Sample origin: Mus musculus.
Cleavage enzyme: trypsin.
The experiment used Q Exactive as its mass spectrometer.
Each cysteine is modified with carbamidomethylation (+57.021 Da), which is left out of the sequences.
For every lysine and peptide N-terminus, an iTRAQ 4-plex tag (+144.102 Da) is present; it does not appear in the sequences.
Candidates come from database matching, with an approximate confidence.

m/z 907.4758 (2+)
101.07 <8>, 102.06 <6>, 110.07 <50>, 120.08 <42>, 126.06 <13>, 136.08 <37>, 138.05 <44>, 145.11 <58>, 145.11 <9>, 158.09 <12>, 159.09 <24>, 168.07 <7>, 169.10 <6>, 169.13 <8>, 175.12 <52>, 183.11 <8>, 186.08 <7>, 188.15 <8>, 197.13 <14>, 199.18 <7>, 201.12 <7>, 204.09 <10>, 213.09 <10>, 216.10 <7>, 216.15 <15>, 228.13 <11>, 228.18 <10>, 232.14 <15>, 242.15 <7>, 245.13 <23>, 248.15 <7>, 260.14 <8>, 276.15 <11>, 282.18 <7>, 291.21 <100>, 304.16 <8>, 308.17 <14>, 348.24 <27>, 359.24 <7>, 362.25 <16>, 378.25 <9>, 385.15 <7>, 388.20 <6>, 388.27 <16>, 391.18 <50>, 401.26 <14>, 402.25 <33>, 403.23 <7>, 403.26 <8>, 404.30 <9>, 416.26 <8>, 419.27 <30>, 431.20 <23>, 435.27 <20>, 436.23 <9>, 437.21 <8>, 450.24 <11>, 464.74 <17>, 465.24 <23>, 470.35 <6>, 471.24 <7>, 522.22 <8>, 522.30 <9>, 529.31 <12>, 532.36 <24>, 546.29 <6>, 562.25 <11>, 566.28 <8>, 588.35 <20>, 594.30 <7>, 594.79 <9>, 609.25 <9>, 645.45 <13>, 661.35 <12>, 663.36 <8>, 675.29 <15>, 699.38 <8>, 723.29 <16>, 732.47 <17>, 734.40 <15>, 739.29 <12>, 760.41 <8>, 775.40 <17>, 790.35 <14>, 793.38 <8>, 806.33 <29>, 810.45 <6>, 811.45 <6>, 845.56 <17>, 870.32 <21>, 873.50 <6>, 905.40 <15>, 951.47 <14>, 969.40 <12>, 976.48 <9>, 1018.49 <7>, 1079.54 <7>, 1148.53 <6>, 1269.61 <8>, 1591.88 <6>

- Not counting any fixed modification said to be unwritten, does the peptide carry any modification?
  Yes. Modification list: oxidation on M6.

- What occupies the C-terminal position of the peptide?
  Lysine [K].

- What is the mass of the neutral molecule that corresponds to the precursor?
  Multiplying (m/z − 1.00728) by 2 gives a neutral mass of 1812.937 Da.

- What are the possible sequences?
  {"MDMSNM(+15.99)VLSLIQK": 0.99}

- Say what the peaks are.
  [(101.07, "Imm-Q"), (145.11, "cleaved tag"), (248.15, "a1"), (276.15, "b1"), (291.21, "y1"), (391.18, "b2"), (401.26, "y2-H2O"), (402.25, "y2-NH3"), (419.27, "y2"), (522.22, "b3"), (532.36, "y3"), (609.25, "b4"), (645.45, "y4"), (723.29, "b5"), (732.47, "y5"), (806.33, "b6-CH4SO"), (845.56, "y6"), (870.32, "b6"), (905.40, "b7-CH4SO"), (969.40, "b7"), (1018.49, "b8-CH4SO")]

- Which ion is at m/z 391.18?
  The ion at m/z 391.18 is b2, corresponding to the first 2 residues (MD), charge 1+.

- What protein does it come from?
  A-kinase anchor protein 4 (Akap4, Q60662), residues 625 to 637 (shared; other genes: 1).

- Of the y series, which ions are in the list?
  y1, y2, y3, y4, y5 and y6.

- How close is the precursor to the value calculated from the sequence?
  Calculated m/z 907.4768 implies an error of -1.1 ppm.